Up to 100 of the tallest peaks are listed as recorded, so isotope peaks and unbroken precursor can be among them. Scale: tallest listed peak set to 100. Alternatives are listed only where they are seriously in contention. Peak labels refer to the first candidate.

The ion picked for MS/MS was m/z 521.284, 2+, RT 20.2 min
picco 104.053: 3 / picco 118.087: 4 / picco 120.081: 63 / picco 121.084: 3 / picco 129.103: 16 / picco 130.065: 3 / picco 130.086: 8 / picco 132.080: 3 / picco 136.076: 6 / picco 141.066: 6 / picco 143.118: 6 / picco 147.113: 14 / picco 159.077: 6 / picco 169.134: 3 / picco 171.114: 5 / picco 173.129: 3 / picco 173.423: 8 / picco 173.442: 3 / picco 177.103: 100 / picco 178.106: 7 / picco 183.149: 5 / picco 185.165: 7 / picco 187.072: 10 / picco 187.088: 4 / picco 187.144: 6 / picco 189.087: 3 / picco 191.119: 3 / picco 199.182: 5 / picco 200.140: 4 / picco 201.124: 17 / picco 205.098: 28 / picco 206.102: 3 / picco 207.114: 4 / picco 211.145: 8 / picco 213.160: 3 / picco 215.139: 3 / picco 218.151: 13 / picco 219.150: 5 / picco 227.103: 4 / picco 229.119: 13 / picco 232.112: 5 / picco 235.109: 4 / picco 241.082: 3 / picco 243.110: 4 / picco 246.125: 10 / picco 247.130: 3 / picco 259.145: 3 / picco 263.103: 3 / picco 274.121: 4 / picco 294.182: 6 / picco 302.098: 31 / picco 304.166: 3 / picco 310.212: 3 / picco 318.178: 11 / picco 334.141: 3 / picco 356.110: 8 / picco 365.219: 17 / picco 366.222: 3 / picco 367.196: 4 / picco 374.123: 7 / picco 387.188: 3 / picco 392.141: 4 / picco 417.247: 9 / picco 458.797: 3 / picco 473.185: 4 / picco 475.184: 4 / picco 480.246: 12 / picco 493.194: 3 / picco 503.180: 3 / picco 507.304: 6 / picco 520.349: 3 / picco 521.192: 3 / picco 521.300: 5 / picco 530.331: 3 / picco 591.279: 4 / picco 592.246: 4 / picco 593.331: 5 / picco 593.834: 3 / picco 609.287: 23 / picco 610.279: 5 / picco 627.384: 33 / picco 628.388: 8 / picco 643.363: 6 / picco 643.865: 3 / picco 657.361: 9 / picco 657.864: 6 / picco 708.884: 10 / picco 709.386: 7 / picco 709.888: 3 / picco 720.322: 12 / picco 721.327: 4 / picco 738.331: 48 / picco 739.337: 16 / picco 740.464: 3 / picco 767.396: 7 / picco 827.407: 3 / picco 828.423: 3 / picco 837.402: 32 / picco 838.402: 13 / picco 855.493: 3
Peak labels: 147.113 is y1 +K, 318.178 is y3 +GN, 417.247 is y4 +V, 530.331 is y5 +L, 627.384 is y6 +P, 740.464 is y7 +L, 855.493 is y8 +D, 187.072 is b2 +AD, 302.098 is b3 +D, 129.103 is y1-H2O, 130.086 is y1-NH3, 159.077 is a2, 628.388 is y6 M+1
Best match: ADDLPLVGNK
Assignment confidence: very strong, 99%
Runners-up: nothing close
Modified residues: none
Formula: C45H76N12O16
Theoretical neutral mass: 1040.5502 Da
Intensity explained: 17%
Bonds covered: 7 of 9
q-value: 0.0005
Cleavage: one end was not made by the enzyme

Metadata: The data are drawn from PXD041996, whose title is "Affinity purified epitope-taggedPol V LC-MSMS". organism=Arabidopsis thaliana. Recorded for this sample: strain: T87 cell line; material: cultured cells; genotype: stably expressing 3xFLAG-10xHis-NRPE1 and GFP; extract: anti-FLAG affinity purified Pol V complex; medium: JPL3 medium. Digested with trypsin. The measurements used Q Exactive as the mass spectrometer and HCD for fragmentation.